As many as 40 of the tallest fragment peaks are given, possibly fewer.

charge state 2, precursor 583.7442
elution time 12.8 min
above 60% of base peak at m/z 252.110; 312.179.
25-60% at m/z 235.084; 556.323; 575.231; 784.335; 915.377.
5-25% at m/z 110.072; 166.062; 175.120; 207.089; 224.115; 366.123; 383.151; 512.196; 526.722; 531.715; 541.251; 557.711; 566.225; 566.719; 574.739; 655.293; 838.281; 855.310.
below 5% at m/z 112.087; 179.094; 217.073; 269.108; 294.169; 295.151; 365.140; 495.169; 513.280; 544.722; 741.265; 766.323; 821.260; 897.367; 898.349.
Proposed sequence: NHMENGGDHR
Confidence: almost certain, 99%
Monoisotopic mass: 1165.4683 Da
Mass error: +4.7 ppm
Protein: Tripartite motif-containing protein 29 (TRIM29, Q14134)
Organism: Homo sapiens
Observed mass: 1165.474 Da
Order not shown by the fragments: G6-D8
Marked peaks: 110.072 = H immonium | 112.087 = R-NH3 immonium | 175.120 = y1 | 224.115 = a2 | 235.084 = b2-NH3 | 252.110 = b2 | 269.108 = int HM | 294.169 = y2-H2O | 295.151 = y2-NH3 | 312.179 = y2 | 365.140 = b3-H2O | 366.123 = b3-NH3 | 383.151 = b3 | 495.169 = b4-NH3 | 512.196 = b4 | 526.722 = y9++ | 541.251 = y5 | 574.739 = precursor-H2O++ | 575.231 = precursor-NH3++ | 655.293 = y6 | 766.323 = y7-H2O | 784.335 = y7 | 838.281 = b8-NH3 | 855.310 = b8 | 897.367 = y8-H2O | 898.349 = y8-NH3 | 915.377 = y8

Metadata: The biological source of the sample is Homo sapiens. Sample conditions: material: cell line; clinical group: cervical cancer; strain: ME180. Cleavage enzyme: trypsin. Fragmentation was carried out by HCD.